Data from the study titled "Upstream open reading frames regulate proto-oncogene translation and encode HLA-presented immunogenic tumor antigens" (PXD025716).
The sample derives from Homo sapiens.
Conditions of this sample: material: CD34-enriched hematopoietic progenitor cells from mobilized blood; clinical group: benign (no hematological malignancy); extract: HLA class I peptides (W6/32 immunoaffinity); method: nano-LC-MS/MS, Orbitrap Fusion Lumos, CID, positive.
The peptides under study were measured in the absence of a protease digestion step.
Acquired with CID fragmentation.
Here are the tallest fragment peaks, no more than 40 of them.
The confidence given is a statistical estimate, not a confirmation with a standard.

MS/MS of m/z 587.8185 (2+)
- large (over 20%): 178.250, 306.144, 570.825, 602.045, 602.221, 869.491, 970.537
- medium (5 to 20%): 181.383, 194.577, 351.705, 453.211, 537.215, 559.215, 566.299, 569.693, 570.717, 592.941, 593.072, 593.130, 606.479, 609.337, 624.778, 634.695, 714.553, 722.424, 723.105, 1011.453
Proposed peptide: KAFYVLFTW
How sure: 0.99
Mods: none
Chemical formula: C62H83N11O12
Monoisotopic mass: 1173.6223 Da
Mass error: +0.2 ppm
Matched intensity: 32%
Cleavages seen: 4 of 8
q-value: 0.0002
Residues whose order the peaks leave open: K1-V5
Annotated peaks: 306.144 [y2]; 453.211 [y3]; 566.299 [y4]; 609.337 [b5]; 722.424 [b6]; 869.491 [b7]; 970.537 [b8]